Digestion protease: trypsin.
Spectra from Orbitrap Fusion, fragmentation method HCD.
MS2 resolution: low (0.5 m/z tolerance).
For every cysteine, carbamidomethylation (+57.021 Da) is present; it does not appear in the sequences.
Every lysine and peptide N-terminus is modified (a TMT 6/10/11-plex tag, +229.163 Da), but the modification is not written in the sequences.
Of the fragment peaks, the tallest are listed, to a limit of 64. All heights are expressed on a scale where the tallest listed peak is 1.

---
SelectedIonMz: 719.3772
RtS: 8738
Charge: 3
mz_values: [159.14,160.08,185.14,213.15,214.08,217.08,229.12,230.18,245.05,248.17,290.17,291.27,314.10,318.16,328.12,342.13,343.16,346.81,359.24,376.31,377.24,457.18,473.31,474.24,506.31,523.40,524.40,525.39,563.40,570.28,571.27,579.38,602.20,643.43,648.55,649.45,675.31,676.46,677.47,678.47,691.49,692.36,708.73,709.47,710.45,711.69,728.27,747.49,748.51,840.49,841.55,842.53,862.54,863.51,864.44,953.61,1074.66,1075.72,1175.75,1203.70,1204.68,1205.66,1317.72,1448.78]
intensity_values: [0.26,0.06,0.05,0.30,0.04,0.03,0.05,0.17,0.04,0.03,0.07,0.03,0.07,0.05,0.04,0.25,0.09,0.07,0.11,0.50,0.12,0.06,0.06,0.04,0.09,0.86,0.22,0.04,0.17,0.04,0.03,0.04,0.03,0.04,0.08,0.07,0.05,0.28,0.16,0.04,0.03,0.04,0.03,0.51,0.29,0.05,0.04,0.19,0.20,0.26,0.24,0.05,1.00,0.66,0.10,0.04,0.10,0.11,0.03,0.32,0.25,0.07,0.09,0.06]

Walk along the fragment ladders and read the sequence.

The precursor, m/z 719.3772 with charge state 3+, has neutral mass 2155.110 Da.

Reading the y ions from the C-terminus, with water plus a proton (19.018) as the start:
y1 376.31: +357.29 = K(+229.16)
y2 523.40: +147.09 = F
y3 709.47: +186.07 = W
y4 840.49: +131.02 = M
y5 953.61: +113.12 = L/I
The gap from the last y ion to the whole peptide (MH+) is 1202.51, which corresponds to a gap that this step does not resolve

b series, N-terminal residue first, counted from a proton (1.007):
b1 359.24: +358.23 = E with the terminal +229.16
b2 506.31: +147.07 = F
b3 563.40: +57.09 = G
b4 676.46: +113.06 = L/I
b5 747.49: +71.03 = A
b6 862.54: +115.05 = D
b8 1074.66: +212.12 = maybe D + P, or L/I + V; order not shown
b9 1203.70: +129.04 = E

These singly charged ions give only part of the sequence: EFGLAD<gap 212.12>ELMWFK. Mass does not tell L from I, so L stands for either.

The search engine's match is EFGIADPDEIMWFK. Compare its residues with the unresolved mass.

The gap of 212.12 is PD, calculated 212.080.
The peptide's calculated mass is 2155.107 Da.

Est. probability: 0.99
Peak labels: 159.14 is immonium W, 359.24 is b1, 376.31 is y1, 377.24 is y1 iso1, 506.31 is b2, 523.40 is y2, 524.40 is y2 iso1, 563.40 is b3, 676.46 is b4, 691.49 is y3-H2O, 692.36 is y3-NH3, 709.47 is y3, 710.45 is y3 iso1, 747.49 is b5, 840.49 is y4, 862.54 is b6, 863.51 is b6 iso1, 953.61 is y5, 1074.66 is b8, 1203.70 is b9, 1204.68 is b9 iso1